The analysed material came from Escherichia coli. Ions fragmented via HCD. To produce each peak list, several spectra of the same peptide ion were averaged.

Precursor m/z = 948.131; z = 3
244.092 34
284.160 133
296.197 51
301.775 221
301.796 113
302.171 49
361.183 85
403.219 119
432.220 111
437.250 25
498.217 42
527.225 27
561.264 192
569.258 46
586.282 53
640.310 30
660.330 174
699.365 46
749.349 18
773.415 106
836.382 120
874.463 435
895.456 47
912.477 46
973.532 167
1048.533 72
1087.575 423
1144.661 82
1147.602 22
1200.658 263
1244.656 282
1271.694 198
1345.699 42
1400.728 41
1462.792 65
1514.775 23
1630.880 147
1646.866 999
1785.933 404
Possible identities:
  QLHSY(+79.97)GYKGLTNEALNVTLVEAGER - 0.35
  QLHSYGY(+79.97)KGLTNEALNVTLVEAGER - 0.25
  QLHSYGYKGLT(+79.97)NEALNVTLVEAGER - 0.20
  QLHS(+79.97)YGYKGLTNEALNVTLVEAGER - 0.15
Organism: Escherichia coli
Annotation (best match): y3 (361.183) | y4 (432.220) | y5 (561.264) | y6 (660.330) | y7 (773.415) | y8 (874.463) | y9 (973.532) | y10 (1087.575) | y11 (1200.658) | y12 (1271.694) | y13 (1400.728) | y14 (1514.775) | y17 (1785.933) | internal-NE (244.092)